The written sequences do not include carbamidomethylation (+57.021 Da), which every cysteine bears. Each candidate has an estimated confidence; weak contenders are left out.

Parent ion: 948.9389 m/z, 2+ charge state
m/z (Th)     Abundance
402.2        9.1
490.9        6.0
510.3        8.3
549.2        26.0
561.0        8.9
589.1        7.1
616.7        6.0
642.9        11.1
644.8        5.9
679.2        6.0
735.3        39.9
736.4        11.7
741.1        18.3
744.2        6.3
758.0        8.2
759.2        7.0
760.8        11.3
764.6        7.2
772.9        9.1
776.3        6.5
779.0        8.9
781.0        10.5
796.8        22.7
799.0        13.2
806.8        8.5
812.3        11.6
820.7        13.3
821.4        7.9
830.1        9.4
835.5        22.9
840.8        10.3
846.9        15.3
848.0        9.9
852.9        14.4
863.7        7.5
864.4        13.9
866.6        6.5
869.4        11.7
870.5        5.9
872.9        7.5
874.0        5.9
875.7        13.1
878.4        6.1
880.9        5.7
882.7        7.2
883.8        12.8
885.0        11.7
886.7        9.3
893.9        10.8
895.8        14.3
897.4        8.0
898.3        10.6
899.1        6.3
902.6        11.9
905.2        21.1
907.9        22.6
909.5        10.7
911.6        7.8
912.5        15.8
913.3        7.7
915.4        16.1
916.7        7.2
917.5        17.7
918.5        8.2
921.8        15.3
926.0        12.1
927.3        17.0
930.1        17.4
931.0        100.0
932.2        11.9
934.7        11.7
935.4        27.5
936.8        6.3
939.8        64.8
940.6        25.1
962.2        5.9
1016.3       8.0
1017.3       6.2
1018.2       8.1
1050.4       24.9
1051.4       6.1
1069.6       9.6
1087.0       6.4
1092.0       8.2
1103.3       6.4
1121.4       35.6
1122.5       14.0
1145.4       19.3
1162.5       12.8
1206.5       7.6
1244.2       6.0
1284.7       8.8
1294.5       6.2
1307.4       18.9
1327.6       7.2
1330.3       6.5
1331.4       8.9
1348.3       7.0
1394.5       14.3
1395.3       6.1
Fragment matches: 402.2: y3, 549.2: y4, 735.3: y5, 736.4: y5 isotope, 776.3: b6, 835.5: y13²⁺, 864.4: y6, 935.4: y7, 939.8: parent-H2O²⁺, 962.2: b8, 1016.3: b9-NH3, 1017.3: b9-NH3 isotope, 1050.4: y8, 1051.4: y8 isotope, 1103.3: y9-H2O, 1121.4: y9, 1122.5: y9 isotope, 1145.4: b10-NH3, 1162.5: b10, 1307.4: y10, 1331.4: b11-NH3, 1348.3: b11, 1394.5: y11
Hits:
#1 QVM(+15.99)QSWADAEWFLNR | 99%
Modifications: oxidation on M3 | Formula: C85H121N23O25S | Error: +0.4 ppm | Explained intensity: 32% | Cleavages seen: 10 of 14 | From protein: Aconitate hydratase B (acnB, P36683) | Protein positions: 145-159 | Organism: Escherichia coli

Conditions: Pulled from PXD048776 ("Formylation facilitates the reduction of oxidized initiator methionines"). The sample was sourced from Escherichia coli. Sample conditions: method: C18 nanoLC, Orbitrap Fusion Lumos, positive mode, DDA CID. The peptides come from proteins digested with trypsin. Which fragmentation method? CID. Fragment masses are of low resolution, good to about 0.5 m/z.